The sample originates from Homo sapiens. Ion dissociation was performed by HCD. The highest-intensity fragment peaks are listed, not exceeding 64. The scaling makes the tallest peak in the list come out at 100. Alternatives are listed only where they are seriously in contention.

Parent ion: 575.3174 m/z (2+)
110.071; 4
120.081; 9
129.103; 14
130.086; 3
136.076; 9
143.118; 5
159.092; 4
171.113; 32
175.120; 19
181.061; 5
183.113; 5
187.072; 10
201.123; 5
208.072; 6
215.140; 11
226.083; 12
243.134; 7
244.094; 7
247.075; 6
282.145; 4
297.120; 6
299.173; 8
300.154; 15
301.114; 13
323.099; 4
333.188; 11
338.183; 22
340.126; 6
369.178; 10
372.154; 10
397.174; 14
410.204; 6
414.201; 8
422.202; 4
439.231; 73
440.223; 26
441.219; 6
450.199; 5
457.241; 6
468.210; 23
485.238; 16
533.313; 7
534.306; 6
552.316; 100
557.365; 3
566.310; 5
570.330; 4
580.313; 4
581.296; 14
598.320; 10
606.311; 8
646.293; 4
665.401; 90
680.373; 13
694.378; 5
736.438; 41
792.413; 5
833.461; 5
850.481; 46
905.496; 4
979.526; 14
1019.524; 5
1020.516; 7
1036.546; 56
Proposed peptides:
#1 IGENALLTYR (0.99)
Modifications: none; Chemical formula: C51H84N14O16; Mass error: +1.1 ppm; Bond coverage: 9 of 9; Neutral mass: 1148.620 Da; Order not fixed by the main ion series: none
What each peak is:
mz,ion
552.32,y4
665.40,y5
439.23,y3
1036.55,y9
850.48,y7
736.44,y6
171.11,b2
468.21,b5-NH3
338.18,y2
175.12,y1
485.24,b5
300.15,b3
397.17,b4-NH3
979.53,y8
581.30,b6-NH3
301.11,internal-GEN
226.08,internal-EN-H2O
215.14,internal-LT
187.07,internal-GE
372.15,internal-GENA
598.32,b6
136.08,Y immonium
299.17,internal-NAL
414.20,b4
244.09,internal-EN
534.31,y4-H2O
457.24,a5
1019.52,y9-NH3
694.38,b7-NH3
566.31,parent-H2O(2+)
143.12,a2
833.46,y7-NH3
282.15,b3-H2O
570.33,a6
422.20,y3-NH3
580.31,b6-H2O